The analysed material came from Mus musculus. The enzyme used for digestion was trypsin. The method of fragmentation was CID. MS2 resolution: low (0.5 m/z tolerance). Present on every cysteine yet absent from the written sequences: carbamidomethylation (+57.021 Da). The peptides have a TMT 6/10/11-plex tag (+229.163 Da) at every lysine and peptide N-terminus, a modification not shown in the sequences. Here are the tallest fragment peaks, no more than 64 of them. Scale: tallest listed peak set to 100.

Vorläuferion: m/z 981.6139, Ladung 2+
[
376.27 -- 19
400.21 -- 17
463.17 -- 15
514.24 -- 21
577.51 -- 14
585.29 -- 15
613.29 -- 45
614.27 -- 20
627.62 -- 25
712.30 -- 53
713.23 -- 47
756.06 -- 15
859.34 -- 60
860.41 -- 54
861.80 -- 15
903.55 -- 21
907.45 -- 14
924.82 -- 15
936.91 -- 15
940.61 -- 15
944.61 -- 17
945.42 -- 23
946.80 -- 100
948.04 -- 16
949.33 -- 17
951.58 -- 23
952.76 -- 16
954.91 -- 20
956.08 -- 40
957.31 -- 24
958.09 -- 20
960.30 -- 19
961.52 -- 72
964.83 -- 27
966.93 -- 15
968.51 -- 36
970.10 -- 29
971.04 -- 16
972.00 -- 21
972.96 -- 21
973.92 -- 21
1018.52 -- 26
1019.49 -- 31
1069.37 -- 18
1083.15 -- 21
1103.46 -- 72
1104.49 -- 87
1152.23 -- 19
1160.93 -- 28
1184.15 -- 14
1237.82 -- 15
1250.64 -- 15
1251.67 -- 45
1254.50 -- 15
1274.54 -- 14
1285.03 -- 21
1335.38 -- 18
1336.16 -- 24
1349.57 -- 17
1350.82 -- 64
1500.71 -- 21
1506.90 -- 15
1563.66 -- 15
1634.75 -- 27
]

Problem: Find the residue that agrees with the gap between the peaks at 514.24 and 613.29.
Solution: The difference is 99.05, which corresponds to valine (V), residue mass 99.07.

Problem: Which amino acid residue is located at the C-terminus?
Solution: Lysine [K].

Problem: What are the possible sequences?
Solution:
1. VAGGVVFPGLFLLSK - 0.99

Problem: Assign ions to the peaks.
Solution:
- y1, 376.27
- b2, 400.21
- y2, 463.17
- b4, 514.24
- a5, 585.29
- b5, 613.29
- b5 iso1, 614.27
- b6, 712.30
- b7, 859.34
- y6, 949.33
- y8, 1103.46
- y9, 1250.64
- y10, 1349.57

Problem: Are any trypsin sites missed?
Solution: There are none.

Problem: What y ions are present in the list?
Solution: y1, y2, y6, y8, y9 and y10.

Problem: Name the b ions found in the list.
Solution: b2, b4, b5, b6 and b7.

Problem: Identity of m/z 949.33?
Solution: You are looking at y6 at m/z 949.33, which corresponds to the last 6 residues (LFLLSK), charge 1+.